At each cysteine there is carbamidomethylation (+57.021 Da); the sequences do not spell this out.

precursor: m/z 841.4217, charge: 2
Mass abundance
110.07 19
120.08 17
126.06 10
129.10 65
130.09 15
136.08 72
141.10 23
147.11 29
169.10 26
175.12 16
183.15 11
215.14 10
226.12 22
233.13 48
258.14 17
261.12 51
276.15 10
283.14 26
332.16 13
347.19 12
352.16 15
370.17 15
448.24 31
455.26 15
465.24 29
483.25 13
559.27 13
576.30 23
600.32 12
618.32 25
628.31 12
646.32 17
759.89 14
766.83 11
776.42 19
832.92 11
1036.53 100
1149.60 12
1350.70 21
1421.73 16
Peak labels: y1 (147.11), y2 (276.15), y3 (347.19), y4 (448.24), y5 (576.30), y7 (776.42), y9 (1036.53), y10 (1149.60), y13 (1350.70), y14 (1421.73), y15++ (759.89), b2 (261.12), b3 (332.16), b7 (646.32), y1-H2O (129.10), y1-NH3 (130.09), y2-H2O (258.14), y5-NH3 (559.27), b7-H2O (628.31), a2 (233.13), a7 (618.32), prec-NH3++ (832.92), PA-CO internal (141.10), PA internal (169.10), PAG internal (226.12), PAGG internal (283.14), PAGGS internal (370.17), PAGGSL internal (483.25), immonium Y (136.08)
Suggested sequence: YPAGGSLPYSIQTAEK (confident)
Formula: C76H116N18O25
Theoretical neutral mass: 1680.8359 Da
Explained intensity: 82%
Backbone bonds with an ion: 11 of 15
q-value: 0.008
Protein: Tyrosyl-DNA phosphodiesterase 1 (TDP1, Q9NUW8)
Observed mass: 1680.829 Da

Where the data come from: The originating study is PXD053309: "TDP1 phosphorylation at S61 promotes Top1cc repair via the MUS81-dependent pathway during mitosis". Organism of origin: Homo sapiens. Protease: trypsin. Fragmentation: HCD; instrument: Q Exactive.